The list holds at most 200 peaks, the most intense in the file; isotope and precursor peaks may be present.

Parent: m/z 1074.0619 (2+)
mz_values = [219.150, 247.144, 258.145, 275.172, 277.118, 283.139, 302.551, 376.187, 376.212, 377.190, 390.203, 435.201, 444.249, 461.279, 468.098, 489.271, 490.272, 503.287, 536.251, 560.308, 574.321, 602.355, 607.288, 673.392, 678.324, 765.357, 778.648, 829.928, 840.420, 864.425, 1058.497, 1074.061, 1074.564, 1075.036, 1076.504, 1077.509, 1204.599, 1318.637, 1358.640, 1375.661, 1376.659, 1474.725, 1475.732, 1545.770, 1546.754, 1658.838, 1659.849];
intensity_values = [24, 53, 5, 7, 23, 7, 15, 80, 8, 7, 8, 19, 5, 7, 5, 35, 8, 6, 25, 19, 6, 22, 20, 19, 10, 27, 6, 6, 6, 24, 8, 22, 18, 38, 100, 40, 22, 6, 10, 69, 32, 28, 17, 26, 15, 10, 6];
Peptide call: VFEILAVGNKPDVSAATC[+57.0215]QK
Assignment confidence: very high, 99%
Calculated mass: 2146.1092 Da | Mass error: +0.0 ppm | Matched intensity: 85% | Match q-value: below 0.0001 | From protein: Dolichyl-diphosphooligosaccharide--protein glycosyltransferase subunit 2 (KK1_041304, A0A151R4S8) | Protein positions: 55-74 | Taxon: Cajanus cajan | Residues whose order the peaks leave open: V1-F2, P11-D12, Q19-K20
Fragment matches:
- 275.172: y2
- 435.201: y3
- 536.251: y4
- 607.288: y5
- 678.324: y6
- 765.357: y7
- 864.425: y8
- 1076.504: y10
- 1204.599: y11
- 1318.637: y12
- 1375.661: y13
- 1474.725: y14
- 1545.770: y15
- 829.928: y16++
- 247.144: b2
- 376.187: b3
- 489.271: b4
- 602.355: b5
- 673.392: b6
- 258.145: y2-NH3
- 1058.497: y10-H2O
- 1358.640: y13-NH3
- 219.150: a2
- 461.279: a4
- 1074.061: precursor++
- 277.118: int. FE
- 390.203: int. FEI
- 503.287: int. FEIL
- 377.190: b3 iso1
- 490.272: b4 iso1
- 1074.564: precursor++ iso1
- 1077.509: y10 iso1
- 1376.659: y13 iso1
- 1475.732: y14 iso1

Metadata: Biological source: Cajanus cajan. Conditions of this sample: material: leaf. Proteins were subjected to digestion with trypsin. These spectra were measured on Q Exactive HF.